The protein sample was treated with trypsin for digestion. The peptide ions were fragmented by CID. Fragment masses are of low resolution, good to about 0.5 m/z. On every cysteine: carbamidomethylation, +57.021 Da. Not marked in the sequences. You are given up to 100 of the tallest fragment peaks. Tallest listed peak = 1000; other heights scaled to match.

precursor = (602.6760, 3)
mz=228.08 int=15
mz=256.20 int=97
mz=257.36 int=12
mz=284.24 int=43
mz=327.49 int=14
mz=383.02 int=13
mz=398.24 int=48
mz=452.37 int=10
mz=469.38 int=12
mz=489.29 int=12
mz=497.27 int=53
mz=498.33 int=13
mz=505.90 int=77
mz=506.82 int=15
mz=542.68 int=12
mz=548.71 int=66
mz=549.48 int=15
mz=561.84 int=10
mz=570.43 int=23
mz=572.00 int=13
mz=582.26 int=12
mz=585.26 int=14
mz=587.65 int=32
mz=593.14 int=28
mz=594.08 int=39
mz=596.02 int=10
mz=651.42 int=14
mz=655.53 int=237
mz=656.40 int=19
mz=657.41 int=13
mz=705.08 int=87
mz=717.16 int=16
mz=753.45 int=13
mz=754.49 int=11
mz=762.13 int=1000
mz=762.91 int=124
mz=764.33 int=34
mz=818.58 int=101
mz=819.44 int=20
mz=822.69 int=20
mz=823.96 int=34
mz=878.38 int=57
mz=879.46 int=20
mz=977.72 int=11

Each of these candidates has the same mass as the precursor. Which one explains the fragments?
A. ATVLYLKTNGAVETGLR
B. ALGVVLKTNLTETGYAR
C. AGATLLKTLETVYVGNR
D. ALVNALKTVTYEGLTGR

Option D: ALVNALKTVTYEGLTGR.

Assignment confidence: 99%
Fragment matches: a3 256.20, b3 284.24, b4 398.24, b10-H2O++ 497.27, y10++ 548.71, y13++ 705.08, y14++ 762.13, y8-H2O 878.38